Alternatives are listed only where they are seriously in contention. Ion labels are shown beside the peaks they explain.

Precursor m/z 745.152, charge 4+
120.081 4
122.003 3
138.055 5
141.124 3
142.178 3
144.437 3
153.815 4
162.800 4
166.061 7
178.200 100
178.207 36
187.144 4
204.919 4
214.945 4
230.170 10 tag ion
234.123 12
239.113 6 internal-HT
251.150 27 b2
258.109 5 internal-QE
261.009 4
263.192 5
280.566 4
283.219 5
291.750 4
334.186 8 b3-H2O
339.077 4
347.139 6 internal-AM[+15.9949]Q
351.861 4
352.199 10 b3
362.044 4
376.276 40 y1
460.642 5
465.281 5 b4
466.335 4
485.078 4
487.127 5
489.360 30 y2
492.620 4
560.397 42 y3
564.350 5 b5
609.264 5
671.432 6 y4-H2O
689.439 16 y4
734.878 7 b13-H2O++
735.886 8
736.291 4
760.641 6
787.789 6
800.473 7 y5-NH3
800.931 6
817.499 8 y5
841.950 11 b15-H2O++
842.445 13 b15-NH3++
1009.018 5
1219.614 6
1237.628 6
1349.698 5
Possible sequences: {"IHTIVISVQHNEDITLEAM[+15.9949]QEALK[+229.1629]": 0.85, "IHTIVISVQH[+15.9949]NEDITLEAMQEALK[+229.1629]": 0.05}
Localization is not certain.
Mods: oxidation on M19 and a TMT 6/10/11-plex tag on K24; Formula: C127[13C]4H218N33[15N]O42S; Theoretical neutral mass: 2976.5793 Da; Bonds covered: 9 of 23; Precursor neutral mass: 2976.579 Da; Residues whose order the peaks leave open: I1-H2, I6-M19

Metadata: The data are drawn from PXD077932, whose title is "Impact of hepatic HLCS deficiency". Sampled organism(s): Mus musculus. Experimental condition: run type: fraction series; material: liver; genotype: Hlcs floxed; time: 24 h fasted; tmt mix: eGFP-injected control and iCre-injected Hlcs liver knockout; fraction: 23. Digestion of the proteins employed trypsin. Fragmentation was carried out by HCD, with Orbitrap Fusion Lumos as the instrument.